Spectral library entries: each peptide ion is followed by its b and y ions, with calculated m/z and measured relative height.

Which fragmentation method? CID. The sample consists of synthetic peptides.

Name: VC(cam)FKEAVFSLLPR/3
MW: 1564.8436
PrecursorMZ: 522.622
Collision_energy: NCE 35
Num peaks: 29
175.119 8 y1
249.674 4 y4^2+
260.106 15 b2
268.138 4 b4^2+
272.172 35 y2
293.190 12 y5^2+
332.660 15 b5^2+
366.724 62 y6^2+
368.178 8 b6^2+
385.256 88 y3
407.175 19 b3
416.258 8 y7^2+
417.713 27 b7^2+
451.777 12 y8^2+
491.247 73 b8^2+
498.340 81 y4
535.270 27 b4
580.345 8 y10^2+
585.372 85 y5
591.305 31 b10^2+
647.847 15 b11^2+
653.880 73 y11^2+
664.312 100 b5
732.440 38 y6
733.895 23 y12^2+
735.349 15 b6
831.509 4 y7
834.418 58 b7
981.486 12 b8

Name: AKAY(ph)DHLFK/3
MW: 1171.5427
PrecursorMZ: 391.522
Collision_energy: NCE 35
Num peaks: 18
147.113 4 y1
200.139 5 b2
272.666 11 y4^2+
294.181 8 y2
315.120 3 b5^2+
330.179 1 y5^2+
383.650 13 b6^2+
407.265 8 y3
440.192 11 b7^2+
451.694 4 y6^2+
487.213 100 y7^2+
513.726 10 b8^2+
514.206 3 b4
544.324 3 y4
551.260 8 y8^2+
629.233 4 b5
659.351 3 y5
766.292 3 b6

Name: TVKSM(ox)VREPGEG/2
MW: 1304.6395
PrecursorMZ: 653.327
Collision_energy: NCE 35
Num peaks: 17
329.218 5 b3
359.156 15 y4
416.250 4 b4
488.199 2 y5
522.779 4 b9^2+
551.290 8 b10^2+
553.269 39 y10^2+
563.286 10 b5
615.811 40 b11^2+
644.300 100 y6
662.354 3 b6
743.368 11 y7
818.455 6 b7
890.404 8 y8
947.498 21 b8
977.436 30 y9
1105.531 4 y10

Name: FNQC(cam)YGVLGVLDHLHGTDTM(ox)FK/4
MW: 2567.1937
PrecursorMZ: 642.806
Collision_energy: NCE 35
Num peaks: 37
262.119 4 b2
390.177 2 b3
401.526 2 y10^3+
441.217 1 y3
476.713 1 y8^2+
477.563 4 y12^3+
510.585 6 y13^3+
529.593 16 y14^3+
533.255 2 y9^2+
542.264 4 y4
550.208 4 b4
567.287 28 y15^3+
585.287 5 b15^3+
600.310 4 y16^3+
601.785 5 y10^2+
604.295 2 b16^3+
619.317 7 y17^3+
659.298 8 y11^2+
673.672 8 y18^3+
676.320 2 b18^3+
713.271 1 b5
715.840 16 y12^2+
727.015 20 y19^3+
758.339 5 y6
765.375 18 y13^2+
770.293 40 b6
793.885 100 y14^2+
808.037 13 b21^3+
808.898 1 b14^2+
815.360 5 y7
850.427 32 y15^2+
869.361 23 b7
899.961 2 y16^2+
928.472 3 y17^2+
952.419 1 y8
982.445 2 b8
1039.467 5 b9

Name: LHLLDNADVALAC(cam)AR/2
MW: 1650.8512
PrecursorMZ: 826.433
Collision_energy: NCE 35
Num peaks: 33
246.156 3 y2
251.150 27 b2
364.234 48 b3
389.216 3 b7^2+
406.187 12 y3
438.224 3 y8^2+
477.224 48 y4
496.264 3 b9^2+
530.764 5 y10^2+
590.308 32 y5
592.345 35 b5
623.843 3 b12^2+
644.819 2 y12^2+
661.345 53 y6
701.361 7 y13^2+
703.858 5 b13^2+
706.388 13 b6
739.377 10 b14^2+
760.413 35 y7
769.891 35 y14^2+
777.425 28 b7
875.440 40 y8
892.452 20 b8
946.477 25 y9
991.521 35 b9
1060.520 48 y10
1062.558 30 b10
1175.547 100 y11
1246.679 18 b12
1288.631 63 y12
1401.715 87 y13
1406.710 5 b13
1477.747 8 b14

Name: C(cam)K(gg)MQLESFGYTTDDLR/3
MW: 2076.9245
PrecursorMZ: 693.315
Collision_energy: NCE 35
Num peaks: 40
259.632 2 y4^2+
288.203 28 y2
310.156 1 y5^2+
331.641 2 b4^2+
360.680 3 y6^2+
388.183 3 b5^2+
403.230 12 y3
442.211 10 y7^2+
452.704 10 b6^2+
470.722 4 y8^2+
496.220 15 b7^2+
518.257 37 y4
534.216 7 b3
544.256 26 y9^2+
569.755 37 b8^2+
587.772 25 y10^2+
598.265 68 b9^2+
619.305 70 y5
652.294 13 y11^2+
662.275 20 b4
679.797 33 b10^2+
708.836 6 y12^2+
720.352 100 y6
730.321 52 b11^2+
772.865 13 y13^2+
775.359 13 b5
780.845 36 b12^2+
838.358 20 b13^2+
883.416 55 y7
895.872 16 b14^2+
904.402 25 b6
940.437 88 y8
952.414 14 b15^2+
959.454 2 y15^2+
991.434 15 b7
1087.505 9 y9
1138.502 7 b8
1174.537 7 y10
1195.523 7 b9
1358.587 2 b10

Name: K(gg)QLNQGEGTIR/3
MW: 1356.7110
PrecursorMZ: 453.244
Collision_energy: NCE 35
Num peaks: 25
175.119 5 y1
186.106 2 b2^2+
288.203 11 y2
299.669 8 b4^2+
316.672 10 y6^2+
363.698 52 b5^2+
371.204 21 b2
380.701 16 y7^2+
389.251 11 y3
392.209 23 b6^2+
437.723 10 y8^2+
446.272 100 y4
456.730 2 b7^2+
484.288 13 b3
485.241 16 b8^2+
494.265 12 y9^2+
535.765 4 b9^2+
558.294 3 y10^2+
575.315 37 y5
592.307 1 b10^2+
598.331 18 b4
632.336 49 y6
726.389 10 b5
760.395 2 y7
783.411 5 b6

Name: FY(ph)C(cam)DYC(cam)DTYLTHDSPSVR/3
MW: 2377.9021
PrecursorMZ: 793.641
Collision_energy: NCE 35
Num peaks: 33
391.105 26 b2
399.199 6 y7^2+
449.723 5 y8^2+
458.272 8 y4
506.265 6 y9^2+
545.304 20 y5
551.136 8 b3
587.796 7 y10^2+
638.320 16 y11^2+
660.331 10 y6
666.163 13 b4
695.833 11 y12^2+
775.849 43 y13^2+
797.390 2 y7
829.226 5 b5
857.380 28 y14^2+
860.296 3 b12^2+
898.438 13 y8
914.894 37 y15^2+
917.810 10 b13^2+
961.326 2 b14^2+
989.257 5 b6
994.909 100 y16^2+
1009.852 1 b15^2+
1011.522 7 y9
1053.368 1 b16^2+
1102.902 2 b17^2+
1104.284 5 b7
1116.424 17 y17^2+
1174.585 2 y10
1205.332 2 b8
1275.633 3 y11
1368.395 1 b9

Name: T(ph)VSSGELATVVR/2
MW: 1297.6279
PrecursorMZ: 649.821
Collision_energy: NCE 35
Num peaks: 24
274.187 27 y2
281.090 38 b2
329.716 1 y6^2+
368.122 11 b3
373.256 30 y3
422.748 1 y8^2+
455.154 3 b4
466.264 1 y9^2+
474.303 86 y4
509.780 9 y10^2+
512.175 3 b5
545.341 52 y5
559.314 2 y11^2+
641.218 46 b6
658.425 49 y6
754.302 9 b7
787.467 19 y7
825.339 17 b8
844.489 28 y8
926.387 8 b9
931.521 42 y9
1018.553 100 y10
1025.455 8 b10
1124.523 11 b11

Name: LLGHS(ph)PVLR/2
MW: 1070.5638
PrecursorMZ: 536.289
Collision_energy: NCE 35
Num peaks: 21
175.119 14 y1
227.175 5 b2
242.666 4 y4^2+
284.197 3 b3
288.203 21 y2
343.157 2 b6^2+
387.271 4 y3
394.694 27 y6^2+
421.256 12 b4
423.205 100 y7^2+
449.233 3 b8^2+
479.747 56 y8^2+
484.324 67 y4
588.254 6 b5
651.323 17 y5
685.307 1 b6
784.375 6 b7
788.381 5 y6
845.403 26 y7
897.459 8 b8
958.487 19 y8

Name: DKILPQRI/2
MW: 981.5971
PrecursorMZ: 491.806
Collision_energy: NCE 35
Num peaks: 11
244.129 22 b2
288.203 2 y2
357.213 36 b3
416.262 3 y3
426.259 22 b7^2+
434.292 39 y7^2+
470.297 57 b4
513.314 100 y4
626.398 90 y5
739.482 60 y6
851.510 2 b7